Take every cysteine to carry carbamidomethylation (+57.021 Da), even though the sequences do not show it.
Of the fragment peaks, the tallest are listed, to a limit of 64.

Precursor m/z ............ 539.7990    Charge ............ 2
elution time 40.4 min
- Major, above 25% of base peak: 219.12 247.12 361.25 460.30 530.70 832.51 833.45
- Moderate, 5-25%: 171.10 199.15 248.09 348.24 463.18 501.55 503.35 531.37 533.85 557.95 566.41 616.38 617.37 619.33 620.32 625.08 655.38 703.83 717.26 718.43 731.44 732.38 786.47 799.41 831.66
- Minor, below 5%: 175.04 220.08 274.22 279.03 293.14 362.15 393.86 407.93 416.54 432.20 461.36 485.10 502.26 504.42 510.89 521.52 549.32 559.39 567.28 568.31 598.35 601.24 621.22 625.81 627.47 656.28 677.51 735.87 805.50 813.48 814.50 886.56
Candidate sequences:
  FVTDGVVSVR: almost certain, 99%
Formula: C48H79N13O15
Precursor error: +1.5 ppm
Bonds covered: 7 of 9
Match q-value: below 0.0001
Protein's organism: Cutibacterium granulosum
Measured neutral mass: 1077.583 Da
Residues whose order the peaks leave open: F1-V2, V9-R10
Marked peaks: 832.51 [y8+]; 833.45 [y8+ isotope]; 530.70 [parent-H2O++]; 247.12 [b2+]; 460.30 [y4+]; 219.12 [a2+]; 361.25 [y3+]; 616.38 [y6+]; 619.33 [b6+]; 718.43 [b7+]; 731.44 [y7+]; 348.24 [b3+]; 620.32 [b6+ isotope]; 617.37 [y6+ isotope]; 732.38 [y7+ isotope]; 463.18 [b4+]; 274.22 [y2+]; 814.50 [y8-H2O+]; 461.36 [y4+ isotope]; 559.39 [y5+]; 601.24 [b6-H2O+]; 886.56 [b9-H2O+]; 805.50 [b8+]; 362.15 [y3+ isotope]; 502.26 [b5-H2O+]; 598.35 [y6-H2O+]

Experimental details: Source organism: Cutibacterium granulosum DSM 20700. The protein sample was treated with trypsin for digestion. Note that the data were acquired on Orbitrap Fusion Lumos with CID fragmentation. MS2 resolution: low (0.5 m/z tolerance).